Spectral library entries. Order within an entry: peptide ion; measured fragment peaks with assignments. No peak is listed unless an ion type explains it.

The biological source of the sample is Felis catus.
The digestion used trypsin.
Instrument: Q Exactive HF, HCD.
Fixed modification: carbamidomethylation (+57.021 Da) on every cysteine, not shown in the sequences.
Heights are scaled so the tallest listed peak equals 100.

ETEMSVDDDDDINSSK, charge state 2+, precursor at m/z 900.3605
1) 129.103 : 18 "y1-H2O+"
2) 130.087 : 12 "y1-NH3+"
3) 147.113 : 24 "y1+"
4) 203.103 : 18 "a2+"
5) 213.087 : 76 "b2-H2O+"
6) 231.098 : 39 "b2+"
7) 234.145 : 14 "y2+"
8) 321.178 : 29 "y3+"
9) 342.130 : 100 "b3-H2O+"
10) 346.087 : 12 "DDD internal"
11) 360.141 : 47 "b3+"
12) 418.194 : 13 "y4-NH3+"
13) 435.221 : 71 "y4+"
14) 461.113 : 14 "DDDD internal"
15) 548.306 : 28 "y5+"
16) 663.334 : 19 "y6+"
17) 778.363 : 15 "y7+"
18) 893.386 : 18 "y8+"
19) 1008.415 : 25 "y9+"
20) 1123.440 : 67 "y10+"
21) 1222.516 : 28 "y11+"
22) 1309.542 : 46 "y12+"
Match probability: 99%

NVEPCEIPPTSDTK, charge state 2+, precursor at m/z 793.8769
1) 129.103 : 16 "y1-H2O+"
2) 147.113 : 5 "y1+"
3) 186.124 : 44 "a2+"
4) 197.093 : 7 "b2-NH3+"
5) 214.119 : 33 "b2+"
6) 248.161 : 7 "y2+"
7) 343.163 : 12 "b3+"
8) 369.122 : 6 "EPC-H2O internal"
9) 387.134 : 20 "EPC internal"
10) 403.165 : 4 "CEI internal"
11) 500.217 : 10 "PCEI internal"
12) 622.797 : 4 "y11++"
13) 648.320 : 12 "y6+"
14) 745.371 : 100 "y7+"
15) 858.462 : 7 "y8+"
16) 1147.522 : 3 "y10+"
17) 1244.585 : 12 "y11+"
Match probability: 99%